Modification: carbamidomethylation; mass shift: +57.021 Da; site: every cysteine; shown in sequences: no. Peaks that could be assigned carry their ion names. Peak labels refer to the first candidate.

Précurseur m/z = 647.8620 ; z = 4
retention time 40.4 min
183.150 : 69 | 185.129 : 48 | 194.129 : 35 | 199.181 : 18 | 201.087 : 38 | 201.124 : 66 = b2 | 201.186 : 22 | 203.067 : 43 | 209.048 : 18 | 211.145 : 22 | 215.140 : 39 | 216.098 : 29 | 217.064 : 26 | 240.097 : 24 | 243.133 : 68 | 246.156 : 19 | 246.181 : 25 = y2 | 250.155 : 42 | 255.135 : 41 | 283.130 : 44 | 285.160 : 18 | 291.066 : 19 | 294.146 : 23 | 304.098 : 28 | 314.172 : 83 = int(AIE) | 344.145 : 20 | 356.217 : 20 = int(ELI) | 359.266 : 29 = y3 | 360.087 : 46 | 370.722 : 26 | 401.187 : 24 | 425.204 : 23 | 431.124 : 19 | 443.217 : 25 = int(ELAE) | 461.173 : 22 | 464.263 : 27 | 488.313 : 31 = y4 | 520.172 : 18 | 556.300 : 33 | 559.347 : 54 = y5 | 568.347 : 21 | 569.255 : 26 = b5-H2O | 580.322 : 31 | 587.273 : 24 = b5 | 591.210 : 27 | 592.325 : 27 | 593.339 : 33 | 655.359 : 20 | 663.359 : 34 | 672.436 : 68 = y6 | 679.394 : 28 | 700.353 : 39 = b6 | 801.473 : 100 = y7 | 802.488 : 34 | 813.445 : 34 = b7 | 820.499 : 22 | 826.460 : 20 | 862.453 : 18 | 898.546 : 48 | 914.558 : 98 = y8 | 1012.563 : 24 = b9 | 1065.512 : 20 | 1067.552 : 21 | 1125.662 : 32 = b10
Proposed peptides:
1) LSQEELIKAIESM(ox)SVLELAELVK	almost certain
Mods: oxidation on M13
Formula: C114H198N26O39S
Calculated mass: 2587.4030 Da
Precursor mass error: +6.1 ppm
Matched intensity: 36%
Cleavages seen: 13 of 22
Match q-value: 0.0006
Protein's organism: Nitrospira moscoviensis
Observed mass: 2587.419 Da

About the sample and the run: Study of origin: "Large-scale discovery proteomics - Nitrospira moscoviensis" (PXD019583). Taxon: Nitrospira moscoviensis. Recorded for this sample: strain: M-1; genome: NZ_CP011801.1; material: cells; medium: NOB mineral salts medium with nitrite; setting: membrane bioreactor, steady state; extract: membrane protein fraction (DDM solubilised). Proteins were subjected to digestion with trypsin. Instrument for these spectra: Q Exactive.